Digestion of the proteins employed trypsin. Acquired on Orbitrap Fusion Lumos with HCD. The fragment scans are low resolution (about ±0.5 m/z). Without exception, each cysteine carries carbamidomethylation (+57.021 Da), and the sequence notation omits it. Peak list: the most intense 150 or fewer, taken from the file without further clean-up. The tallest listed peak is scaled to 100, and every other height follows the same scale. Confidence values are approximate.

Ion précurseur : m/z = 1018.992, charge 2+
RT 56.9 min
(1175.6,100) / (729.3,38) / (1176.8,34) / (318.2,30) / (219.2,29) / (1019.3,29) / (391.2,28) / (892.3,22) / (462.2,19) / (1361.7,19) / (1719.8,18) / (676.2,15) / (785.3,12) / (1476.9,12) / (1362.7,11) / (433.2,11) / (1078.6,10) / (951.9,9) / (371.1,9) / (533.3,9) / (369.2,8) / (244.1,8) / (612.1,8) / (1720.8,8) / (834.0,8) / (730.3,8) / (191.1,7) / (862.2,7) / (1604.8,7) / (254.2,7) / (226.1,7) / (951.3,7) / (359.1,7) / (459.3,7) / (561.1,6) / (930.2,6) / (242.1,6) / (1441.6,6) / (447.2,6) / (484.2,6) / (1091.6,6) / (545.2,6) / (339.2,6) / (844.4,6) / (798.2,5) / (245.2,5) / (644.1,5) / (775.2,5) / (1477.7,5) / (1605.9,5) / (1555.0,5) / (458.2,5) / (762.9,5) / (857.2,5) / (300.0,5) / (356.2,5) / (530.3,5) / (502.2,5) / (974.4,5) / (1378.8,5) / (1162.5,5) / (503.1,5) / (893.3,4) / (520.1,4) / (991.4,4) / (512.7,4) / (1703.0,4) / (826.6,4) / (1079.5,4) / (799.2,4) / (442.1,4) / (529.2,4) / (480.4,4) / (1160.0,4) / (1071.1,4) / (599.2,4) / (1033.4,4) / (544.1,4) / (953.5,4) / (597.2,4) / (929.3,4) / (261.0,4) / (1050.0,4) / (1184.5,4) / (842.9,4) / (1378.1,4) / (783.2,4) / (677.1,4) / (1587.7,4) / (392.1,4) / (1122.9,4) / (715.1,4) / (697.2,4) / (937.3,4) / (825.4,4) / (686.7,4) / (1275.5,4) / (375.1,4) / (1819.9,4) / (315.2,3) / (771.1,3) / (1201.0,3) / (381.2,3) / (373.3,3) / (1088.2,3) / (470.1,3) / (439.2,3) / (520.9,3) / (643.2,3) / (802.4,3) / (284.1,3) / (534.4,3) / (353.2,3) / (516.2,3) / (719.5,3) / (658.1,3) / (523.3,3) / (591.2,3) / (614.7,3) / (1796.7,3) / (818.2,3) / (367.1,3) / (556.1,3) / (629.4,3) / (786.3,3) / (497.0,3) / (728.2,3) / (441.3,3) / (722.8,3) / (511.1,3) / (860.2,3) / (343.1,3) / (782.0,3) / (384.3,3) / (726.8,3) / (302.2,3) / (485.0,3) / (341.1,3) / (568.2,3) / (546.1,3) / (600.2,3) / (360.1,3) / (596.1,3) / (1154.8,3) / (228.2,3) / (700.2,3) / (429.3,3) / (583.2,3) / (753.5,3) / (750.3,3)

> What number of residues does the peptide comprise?
18 residues long.

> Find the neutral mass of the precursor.
2035.969 Da, found by subtracting 1.00728 from the m/z and multiplying the difference by 2.

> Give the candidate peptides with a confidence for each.
M[+15.9949]AVDQDWPSVYPVAAPFK
Confidence in the match: near certain

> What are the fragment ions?
a2 (191.1); b2 (219.2); b3-18 (300.0); b3 (318.2); y3 (391.2); y3 13C (392.1); b4 (433.2); y4 (462.2); y5 (533.3); y5 13C (534.4); b5-17 (544.1); b6 (676.2); b6 13C (677.1); y7 (729.3); y7 13C (730.3); y8 (892.3); y8 13C (893.3); y10 (1078.6); y10 13C (1079.5); y11 (1175.6); y12 (1361.7); y12 13C (1362.7); y13 (1476.9); y13 13C (1477.7); y14-17 (1587.7); y14 (1604.8); y14 13C (1605.9); y15 (1719.8); y15 13C (1720.8)

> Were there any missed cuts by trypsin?
Missed cleavages: none.

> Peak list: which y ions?
y3, y4, y5, y7, y8, y10, y11, y12, y13, y14 and y15.

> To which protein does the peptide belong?
Small ribosomal subunit protein mS35 (MRPS35, P82673, Homo sapiens), residues 60 to 77.